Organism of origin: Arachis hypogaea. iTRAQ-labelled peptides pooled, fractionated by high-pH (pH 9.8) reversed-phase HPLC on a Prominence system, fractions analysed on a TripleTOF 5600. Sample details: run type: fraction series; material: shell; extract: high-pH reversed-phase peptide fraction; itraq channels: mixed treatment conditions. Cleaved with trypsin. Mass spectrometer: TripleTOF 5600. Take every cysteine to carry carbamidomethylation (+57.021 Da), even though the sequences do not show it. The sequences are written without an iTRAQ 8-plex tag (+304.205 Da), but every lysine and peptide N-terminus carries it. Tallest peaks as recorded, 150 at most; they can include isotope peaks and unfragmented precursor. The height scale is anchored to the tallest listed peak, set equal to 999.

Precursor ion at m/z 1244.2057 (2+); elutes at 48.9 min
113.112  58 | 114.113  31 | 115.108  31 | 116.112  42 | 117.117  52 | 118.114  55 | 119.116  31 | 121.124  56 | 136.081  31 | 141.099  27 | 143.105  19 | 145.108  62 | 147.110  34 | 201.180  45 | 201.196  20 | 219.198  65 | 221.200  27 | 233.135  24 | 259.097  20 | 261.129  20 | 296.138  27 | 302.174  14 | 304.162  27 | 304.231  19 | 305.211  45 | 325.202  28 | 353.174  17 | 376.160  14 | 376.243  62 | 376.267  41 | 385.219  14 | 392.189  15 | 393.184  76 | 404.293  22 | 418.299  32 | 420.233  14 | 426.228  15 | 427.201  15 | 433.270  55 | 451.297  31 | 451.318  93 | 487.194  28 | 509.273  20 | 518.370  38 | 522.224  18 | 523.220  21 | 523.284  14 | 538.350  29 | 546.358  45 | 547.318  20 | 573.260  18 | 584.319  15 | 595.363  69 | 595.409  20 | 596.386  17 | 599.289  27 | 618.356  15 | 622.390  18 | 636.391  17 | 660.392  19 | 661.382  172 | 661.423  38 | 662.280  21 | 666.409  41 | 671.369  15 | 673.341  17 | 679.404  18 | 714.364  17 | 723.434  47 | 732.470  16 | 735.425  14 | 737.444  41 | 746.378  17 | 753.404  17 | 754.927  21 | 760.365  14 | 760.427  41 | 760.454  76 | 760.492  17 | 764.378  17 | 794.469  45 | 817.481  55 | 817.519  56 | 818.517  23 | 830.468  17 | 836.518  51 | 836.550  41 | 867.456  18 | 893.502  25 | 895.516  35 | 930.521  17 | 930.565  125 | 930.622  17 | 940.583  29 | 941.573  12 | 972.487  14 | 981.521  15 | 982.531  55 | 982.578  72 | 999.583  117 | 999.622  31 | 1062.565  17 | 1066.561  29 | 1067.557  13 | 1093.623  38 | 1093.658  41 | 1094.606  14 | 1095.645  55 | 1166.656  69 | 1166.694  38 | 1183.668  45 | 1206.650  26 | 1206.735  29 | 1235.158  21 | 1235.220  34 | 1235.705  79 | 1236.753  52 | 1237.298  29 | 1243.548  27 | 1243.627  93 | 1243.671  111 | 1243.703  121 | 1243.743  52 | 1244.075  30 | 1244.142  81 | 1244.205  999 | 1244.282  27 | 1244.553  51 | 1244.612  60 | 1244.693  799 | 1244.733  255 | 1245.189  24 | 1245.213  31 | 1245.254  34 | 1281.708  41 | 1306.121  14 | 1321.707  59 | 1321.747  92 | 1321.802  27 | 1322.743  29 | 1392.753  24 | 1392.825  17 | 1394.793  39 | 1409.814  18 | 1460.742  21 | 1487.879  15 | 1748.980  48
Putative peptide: AGLDVGLYLDAISTGAAGSK
Conf.: 0.99
Chemical formula: C96[13C]14H183N27[15N]2O35 | Calculated mass: 2486.3842 Da | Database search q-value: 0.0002 | Protein: 3-hydroxyisobutyrate dehydrogenase-like 1, mitochondrial (Ahy_A03g014502, A0A445DY80) | Protein positions: 228-247 | Taxon: Arachis hypogaea | Observed mass: 2486.397 Da | Residues the ladder does not order: none
Matched peaks:
451.32 y1
538.35 y2
595.36 y3
666.41 y4
737.44 y5
794.47 y6
895.52 y7
982.53 y8
1095.65 y9
1166.66 y10
1281.71 y11
1394.79 y12
376.24 b1
433.27 b2
546.36 b3
661.38 b4
760.45 b5
817.48 b6
930.57 b7
1093.62 b8
1321.75 b10
1392.75 b11
518.37 a3
1235.71 parent-NH3 2+
1244.21 parent 2+
305.21 tag ion
113.11 reporter ion
114.11 reporter ion
115.11 reporter ion
116.11 reporter ion
117.12 reporter ion
118.11 reporter ion
119.12 reporter ion
1322.74 b10 isotope